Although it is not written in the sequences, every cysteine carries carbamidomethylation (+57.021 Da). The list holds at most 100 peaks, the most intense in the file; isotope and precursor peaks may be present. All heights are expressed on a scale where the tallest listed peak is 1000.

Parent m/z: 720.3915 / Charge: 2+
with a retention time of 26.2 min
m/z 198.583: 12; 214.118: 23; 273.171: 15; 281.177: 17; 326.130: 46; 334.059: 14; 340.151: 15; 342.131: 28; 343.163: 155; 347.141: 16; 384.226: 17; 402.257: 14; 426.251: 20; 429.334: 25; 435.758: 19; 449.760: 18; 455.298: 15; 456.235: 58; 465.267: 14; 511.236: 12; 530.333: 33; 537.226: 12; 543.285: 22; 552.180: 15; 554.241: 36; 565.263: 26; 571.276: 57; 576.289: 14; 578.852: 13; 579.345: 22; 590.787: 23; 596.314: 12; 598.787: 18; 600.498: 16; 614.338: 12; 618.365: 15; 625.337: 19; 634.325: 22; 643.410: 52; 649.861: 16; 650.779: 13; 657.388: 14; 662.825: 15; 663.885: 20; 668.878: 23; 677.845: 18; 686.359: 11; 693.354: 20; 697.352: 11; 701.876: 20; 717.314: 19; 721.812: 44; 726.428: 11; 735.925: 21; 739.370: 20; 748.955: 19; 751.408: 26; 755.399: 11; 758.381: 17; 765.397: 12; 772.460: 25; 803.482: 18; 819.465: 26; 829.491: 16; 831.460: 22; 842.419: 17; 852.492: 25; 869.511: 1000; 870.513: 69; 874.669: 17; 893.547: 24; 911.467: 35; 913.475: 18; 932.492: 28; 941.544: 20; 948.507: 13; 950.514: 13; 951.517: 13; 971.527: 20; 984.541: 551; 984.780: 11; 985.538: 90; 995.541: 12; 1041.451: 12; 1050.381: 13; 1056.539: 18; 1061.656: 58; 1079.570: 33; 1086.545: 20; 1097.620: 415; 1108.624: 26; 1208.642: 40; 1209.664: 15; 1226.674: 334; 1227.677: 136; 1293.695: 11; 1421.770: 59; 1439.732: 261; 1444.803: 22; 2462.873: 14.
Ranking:
1. NVELDPEIQKVR [very strong, 99%]
Molecular formula: C62H106N18O21
Monoisotopic mass: 1438.7780 Da
Explained intensity: 64%
Neutral mass: 1438.768 Da
Specificity: one end was not made by the enzyme
Explained peaks: 214.118: b2; 326.130: b3-NH3; 343.163: b3; 426.251: y7-H2O^2; 456.235: b4; 530.333: y4; 554.241: b5-NH3; 571.276: b5; 643.410: y5; 772.460: y6; 852.492: y7-NH3; 869.511: y7; 870.513: y7 13C; 984.541: y8; 985.538: y8 13C; 1097.620: y9; 1208.642: y10-H2O; 1209.664: y10-NH3; 1226.674: y10; 1227.677: y10 13C

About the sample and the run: Proteins were proteolysed with trypsin. Which instrument? timsTOF Pro.